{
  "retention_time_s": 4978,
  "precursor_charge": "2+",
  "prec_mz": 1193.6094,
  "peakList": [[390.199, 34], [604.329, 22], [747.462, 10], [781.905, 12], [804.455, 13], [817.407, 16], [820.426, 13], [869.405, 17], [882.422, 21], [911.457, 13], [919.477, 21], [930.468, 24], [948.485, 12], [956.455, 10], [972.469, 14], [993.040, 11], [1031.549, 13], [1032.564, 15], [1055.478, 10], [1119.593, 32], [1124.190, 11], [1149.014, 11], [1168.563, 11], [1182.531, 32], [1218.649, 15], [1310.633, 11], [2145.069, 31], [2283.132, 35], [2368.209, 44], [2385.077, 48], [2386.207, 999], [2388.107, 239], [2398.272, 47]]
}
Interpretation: IQYGTGSLQGYVSIDTVTIGDAK (90%)
Theoretical neutral mass: 2385.2064 Da; Matched intensity: 13%; Observed mass: 2385.204 Da; Order not fixed by the main ion series: I1-Q2, Y3-L8, G10-Y11, T16-V17, T18-I19, G20-K23
Peak labels: 390.199: y4; 604.329: y6; 804.455: y8; 820.426: b8; 919.477: y9; 930.468: b9-H2O; 948.485: b9; 1032.564: y10; 1119.593: y11; 1168.563: b11; 1218.649: y12; 2145.069: y21

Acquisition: This sample is of Adineta vaga origin. Conditions of this sample: material: whole animal soluble protein extract. Proteolysis was carried out with trypsin. The instrument in this experiment was timsTOF Pro.